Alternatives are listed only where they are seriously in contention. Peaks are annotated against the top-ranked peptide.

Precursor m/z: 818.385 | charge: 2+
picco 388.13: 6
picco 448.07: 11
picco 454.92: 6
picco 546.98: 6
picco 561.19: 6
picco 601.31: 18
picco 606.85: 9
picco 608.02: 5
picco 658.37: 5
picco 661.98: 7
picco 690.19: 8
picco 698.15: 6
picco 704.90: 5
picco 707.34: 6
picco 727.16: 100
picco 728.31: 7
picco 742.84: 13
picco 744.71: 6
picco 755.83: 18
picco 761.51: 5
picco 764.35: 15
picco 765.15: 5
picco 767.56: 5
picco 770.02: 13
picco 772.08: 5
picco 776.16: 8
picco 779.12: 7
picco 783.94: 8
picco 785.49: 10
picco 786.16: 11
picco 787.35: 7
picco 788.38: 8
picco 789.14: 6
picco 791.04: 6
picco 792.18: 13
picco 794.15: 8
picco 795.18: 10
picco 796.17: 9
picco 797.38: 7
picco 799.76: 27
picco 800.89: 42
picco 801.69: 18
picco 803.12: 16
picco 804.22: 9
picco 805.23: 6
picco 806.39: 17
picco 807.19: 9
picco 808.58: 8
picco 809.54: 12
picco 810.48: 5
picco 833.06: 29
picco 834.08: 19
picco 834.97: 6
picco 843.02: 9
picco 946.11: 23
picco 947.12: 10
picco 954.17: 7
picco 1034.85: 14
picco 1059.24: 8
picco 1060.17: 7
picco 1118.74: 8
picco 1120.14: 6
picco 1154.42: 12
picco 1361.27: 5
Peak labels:
546.98  y(5)
776.16  y(7) +ND
833.06  y(8) +G
946.11  y(9) +L
1059.24  y(10) +I
744.71  y(14)^2
690.19  b(6)
803.12  b(7) +L
786.16  b(7)-NH3
843.02  b(8)-NH3
448.07  y(4) or b(4)
787.35  b(7)-NH3 iso1
804.22  b(7) iso1
834.08  y(8) iso1
947.12  y(9) iso1
Interpretation: FQDGEILGNDVGSER
Reliability: confident
Matched intensity: 24%
Bonds covered: 6 of 14
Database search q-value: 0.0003
Precursor neutral mass: 1634.755 Da
Order taken from the database: Q2-E5, N9-D10, V11-R15

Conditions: Untargeted LC-MS runs of samples labelled Opuntia (prickly pear cactus), in two groups coded E and EndoR that were acquired on different occasions. The peptides come from proteins digested with trypsin. Fragmentation mode: CID. The fragment scans are low resolution (about ±0.5 m/z).